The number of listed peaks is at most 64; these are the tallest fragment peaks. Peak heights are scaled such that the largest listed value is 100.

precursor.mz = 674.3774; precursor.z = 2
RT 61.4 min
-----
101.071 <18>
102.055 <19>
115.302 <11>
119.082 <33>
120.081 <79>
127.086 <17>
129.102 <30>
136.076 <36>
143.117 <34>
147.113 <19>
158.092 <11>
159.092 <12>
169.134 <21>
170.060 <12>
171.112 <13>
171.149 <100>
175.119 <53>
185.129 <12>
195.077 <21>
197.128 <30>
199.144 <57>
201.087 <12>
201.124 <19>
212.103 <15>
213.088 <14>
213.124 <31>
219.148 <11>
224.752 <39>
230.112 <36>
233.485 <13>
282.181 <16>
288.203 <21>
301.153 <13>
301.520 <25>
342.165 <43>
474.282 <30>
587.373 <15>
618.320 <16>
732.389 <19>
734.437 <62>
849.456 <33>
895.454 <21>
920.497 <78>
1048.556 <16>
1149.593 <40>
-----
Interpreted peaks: y1 (175.119), y2 (288.203), y3 (474.282), y4 (587.373), y5 (734.437), y6 (849.456), y7 (920.497), y8 (1048.556), y9 (1149.593), b2 (199.144), y1-NH3 (158.092), b3-H2O (282.181), a2 (171.149), VT internal (201.124), TQ-H2O internal (212.103), TQ internal (230.112), TQA internal (301.153), Imm-Q (101.071), Imm-F (120.081), Imm-W (159.092)
Peptide: VVTQADFLWLR
Estimated confidence: 99%
Mods: none
Monoisotopic mass: 1346.7347 Da
Matched intensity: 57%
Bonds covered: 9 of 10
Species: Streptomyces peucetius
Neutral mass: 1346.740 Da
Order not fixed by the main ion series: none

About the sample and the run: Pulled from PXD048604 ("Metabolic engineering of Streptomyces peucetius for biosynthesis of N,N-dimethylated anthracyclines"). The sample material stems from Streptomyces peucetius subsp. caesius. Enzyme used for proteolysis: trypsin. These are HCD spectra acquired on Q Exactive HF.